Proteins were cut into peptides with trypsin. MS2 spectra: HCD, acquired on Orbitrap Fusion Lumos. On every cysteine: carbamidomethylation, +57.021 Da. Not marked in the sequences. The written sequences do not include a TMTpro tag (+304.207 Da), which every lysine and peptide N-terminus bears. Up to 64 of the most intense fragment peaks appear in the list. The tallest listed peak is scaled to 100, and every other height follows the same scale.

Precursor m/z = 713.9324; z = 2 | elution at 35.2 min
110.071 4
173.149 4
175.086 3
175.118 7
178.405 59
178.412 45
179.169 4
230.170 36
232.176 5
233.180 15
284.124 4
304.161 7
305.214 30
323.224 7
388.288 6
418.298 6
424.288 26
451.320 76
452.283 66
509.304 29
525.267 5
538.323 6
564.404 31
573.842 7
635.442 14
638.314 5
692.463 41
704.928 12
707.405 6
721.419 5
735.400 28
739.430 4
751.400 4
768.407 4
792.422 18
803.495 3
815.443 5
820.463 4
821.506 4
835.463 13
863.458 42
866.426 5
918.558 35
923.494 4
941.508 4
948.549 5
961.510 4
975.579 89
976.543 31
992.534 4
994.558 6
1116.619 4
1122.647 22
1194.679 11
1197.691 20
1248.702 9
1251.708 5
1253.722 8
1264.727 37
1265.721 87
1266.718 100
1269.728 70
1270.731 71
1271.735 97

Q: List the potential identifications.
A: FGPEGALK (99%)

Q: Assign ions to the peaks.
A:
- y7, 975.579
- y1, 451.320
- b1, 452.283
- b6, 863.458
- y4, 692.463
- y6, 918.558
- y2, 564.404
- b7, 976.543
- intact tag, 305.214
- b2, 509.304
- b4, 735.400
- a1, 424.288
- b5, 792.422
- y3, 635.442
- a6, 835.463
- precursor-H2O^2+, 704.928
- a4, 707.405
- a7, 948.549
- y5, 821.506
- GPE internal, 284.124
- y5-H2O, 803.495